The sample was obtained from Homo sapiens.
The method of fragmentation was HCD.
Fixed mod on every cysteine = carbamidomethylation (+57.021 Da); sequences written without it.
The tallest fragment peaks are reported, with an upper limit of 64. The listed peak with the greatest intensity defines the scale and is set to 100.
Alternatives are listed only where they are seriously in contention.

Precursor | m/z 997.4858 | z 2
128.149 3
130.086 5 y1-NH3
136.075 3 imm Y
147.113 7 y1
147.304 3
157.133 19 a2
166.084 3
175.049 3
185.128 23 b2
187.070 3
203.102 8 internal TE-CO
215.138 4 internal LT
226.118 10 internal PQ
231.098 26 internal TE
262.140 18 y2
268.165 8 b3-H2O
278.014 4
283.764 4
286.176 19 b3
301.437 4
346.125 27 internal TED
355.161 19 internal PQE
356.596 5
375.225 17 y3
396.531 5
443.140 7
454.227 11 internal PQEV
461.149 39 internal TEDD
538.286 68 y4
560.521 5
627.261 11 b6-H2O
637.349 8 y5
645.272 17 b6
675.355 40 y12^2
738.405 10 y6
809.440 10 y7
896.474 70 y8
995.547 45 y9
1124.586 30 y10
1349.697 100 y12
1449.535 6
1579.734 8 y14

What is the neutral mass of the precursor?
Computed: 1992.957 Da. Method: (m/z − 1.00728) × 2.

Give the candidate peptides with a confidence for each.
ALTEDDPQEVSATVYLDK (99%)

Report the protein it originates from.
Gem-associated protein 4 (GEMIN4, P57678), residues 251 to 268.

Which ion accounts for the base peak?
m/z 1349.697 represents y12, namely the last 12 residues (PQEVSATVYLDK), charge 1+.